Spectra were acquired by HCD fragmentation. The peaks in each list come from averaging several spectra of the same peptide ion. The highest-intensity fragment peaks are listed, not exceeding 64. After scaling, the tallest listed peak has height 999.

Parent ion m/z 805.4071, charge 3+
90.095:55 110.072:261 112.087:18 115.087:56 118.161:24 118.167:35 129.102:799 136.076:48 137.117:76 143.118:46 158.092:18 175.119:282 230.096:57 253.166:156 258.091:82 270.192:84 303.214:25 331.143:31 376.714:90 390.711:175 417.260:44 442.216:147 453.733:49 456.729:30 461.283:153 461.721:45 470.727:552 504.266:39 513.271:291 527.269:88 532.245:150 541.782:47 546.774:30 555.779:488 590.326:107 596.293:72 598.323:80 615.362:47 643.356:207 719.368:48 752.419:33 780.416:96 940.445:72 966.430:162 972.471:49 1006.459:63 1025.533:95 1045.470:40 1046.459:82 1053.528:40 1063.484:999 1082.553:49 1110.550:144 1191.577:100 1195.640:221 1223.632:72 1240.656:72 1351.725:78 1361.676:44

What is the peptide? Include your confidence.
IRFPEHCGIGIKPC(+57.02)SEEGTKR
Match probability: 0.99
Competing matches: none found

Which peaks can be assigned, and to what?
175.12,y(1)
303.21,y(2)
461.28,y(4)
590.33,y(5)
719.37,y(6)
966.43,y(8)
1063.48,y(9)
532.25,y(9)^2+
1191.58,y(10)
596.29,y(10)^2+
1361.68,y(12)
270.19,b(2)
417.26,b(3)
643.36,b(5)
780.42,b(6)
390.71,b(6)^2+
442.22,b(7)^2+
940.45,b(8)
470.73,b(8)^2+
1053.53,b(9)
527.27,b(9)^2+
1110.55,b(10)
555.78,b(10)^2+
1223.63,b(11)
1351.73,b(12)
158.09,y(1)-NH3
1045.47,y(9)-H2O
1046.46,y(9)-NH3
253.17,b(2)-NH3
461.72,b(8)-H2O^2+
546.77,b(10)-H2O^2+
615.36,a(5)
752.42,a(6)
1025.53,a(9)
1082.55,a(10)
1195.64,a(11)
230.10,int PC(+57.02)-CO
258.09,int PC(+57.02)
331.14,int CGIG
110.07,imm H
112.09,imm R-NH3

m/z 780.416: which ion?
mz=780.416; ion=b(6); description=the first 6 residues (IRFPEH), charge 1+